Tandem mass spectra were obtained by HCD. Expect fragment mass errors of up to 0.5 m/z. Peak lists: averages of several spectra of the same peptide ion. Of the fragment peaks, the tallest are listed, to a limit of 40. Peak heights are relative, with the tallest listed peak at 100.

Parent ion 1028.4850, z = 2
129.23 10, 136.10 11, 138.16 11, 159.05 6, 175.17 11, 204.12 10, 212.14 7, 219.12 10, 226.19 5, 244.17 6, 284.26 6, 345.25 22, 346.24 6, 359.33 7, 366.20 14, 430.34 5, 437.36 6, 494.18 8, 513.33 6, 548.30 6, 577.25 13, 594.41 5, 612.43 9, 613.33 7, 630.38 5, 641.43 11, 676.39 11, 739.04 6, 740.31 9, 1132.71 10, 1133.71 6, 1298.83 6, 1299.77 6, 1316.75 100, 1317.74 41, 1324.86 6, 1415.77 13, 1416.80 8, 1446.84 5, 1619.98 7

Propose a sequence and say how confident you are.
{"M[Oxidation]AM[Oxidation]AGFVPSPFNSGAVDGIR": 0.99}

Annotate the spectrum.
175.17	y1+
219.12	b2+
345.25	y3+
366.20	b3+
437.36	b4+
494.18	b5+
612.43	y6-H2O+
630.38	y6+
641.43	b6+
740.31	b7+
1132.71	y11+
1133.71	y11+ M+1
1298.83	y13-H2O+
1299.77	y13-NH3+
1316.75	y13+
1317.74	y13+ M+1
1415.77	y14+
1416.80	y14+ M+1
1619.98	y16+

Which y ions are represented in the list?
y1, y3, y6, y11, y13, y14 and y16.

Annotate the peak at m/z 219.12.
At m/z 219.12 the ion is b2+, which denotes the first 2 residues (MA), charge 1+.

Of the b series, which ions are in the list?
b2, b3, b4, b5, b6 and b7.

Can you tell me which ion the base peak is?
You are looking at y13+ at m/z 1316.75, which corresponds to the last 13 residues (PSPFNSGAVDGIR), charge 1+.